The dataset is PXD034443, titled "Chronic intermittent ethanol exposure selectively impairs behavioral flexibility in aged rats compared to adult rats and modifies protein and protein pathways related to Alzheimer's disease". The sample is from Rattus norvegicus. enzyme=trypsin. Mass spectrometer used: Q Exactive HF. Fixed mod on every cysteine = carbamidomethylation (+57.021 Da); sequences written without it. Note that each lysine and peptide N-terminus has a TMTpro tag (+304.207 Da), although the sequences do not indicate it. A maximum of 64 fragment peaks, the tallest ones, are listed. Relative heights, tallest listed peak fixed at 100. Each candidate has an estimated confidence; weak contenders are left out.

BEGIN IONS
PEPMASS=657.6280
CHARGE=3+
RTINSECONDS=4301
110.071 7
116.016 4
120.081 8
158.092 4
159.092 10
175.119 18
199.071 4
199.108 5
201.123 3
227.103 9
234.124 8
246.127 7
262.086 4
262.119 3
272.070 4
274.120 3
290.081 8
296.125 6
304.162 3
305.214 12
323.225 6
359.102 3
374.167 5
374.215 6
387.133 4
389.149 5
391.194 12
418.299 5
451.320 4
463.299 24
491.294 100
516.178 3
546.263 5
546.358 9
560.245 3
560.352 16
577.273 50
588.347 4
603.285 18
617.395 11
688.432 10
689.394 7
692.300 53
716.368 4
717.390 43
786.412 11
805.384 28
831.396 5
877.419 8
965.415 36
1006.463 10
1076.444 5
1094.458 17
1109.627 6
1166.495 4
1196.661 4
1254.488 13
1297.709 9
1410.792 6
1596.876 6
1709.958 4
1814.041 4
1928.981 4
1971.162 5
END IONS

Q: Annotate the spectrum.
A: 175.119 y1 | 304.162 y2 | 391.194 y3 | 577.273 y4 | 692.300 y5 | 805.384 y6 | 965.415 y7 | 1094.458 y8 | 1254.488 y9 | 491.294 b1 | 588.347 b2 | 717.390 b3 | 877.419 b4 | 1006.463 b5 | 1166.495 b6 | 158.092 y1-NH3 | 374.167 y3-NH3 | 560.245 y4-NH3 | 1076.444 y8-H2O | 463.299 a1 | 560.352 a2 | 689.394 a3 | 199.108 int(PE-CO) | 227.103 int(PE) | 246.127 int(CI-CO) | 262.086 int(EC-CO) | 272.070 int(EC-H2O) | 274.120 int(CI) | 290.081 int(EC) | 387.133 int(PEC) | 389.149 int(CID) | 516.178 int(PECE) | 159.092 immonium W | 305.214 cleaved tag

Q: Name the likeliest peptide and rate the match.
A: WPECECIDWSER - 99%

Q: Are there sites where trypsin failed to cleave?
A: No, none.

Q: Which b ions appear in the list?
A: b1, b2, b3, b4, b5 and b6.

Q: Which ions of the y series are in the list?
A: y1, y2, y3, y4, y5, y6, y7, y8 and y9.

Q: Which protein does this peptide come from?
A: Transmembrane protein 50B, isoform CRA_b (Tmem50b, A6JLG5), residues 10 to 21.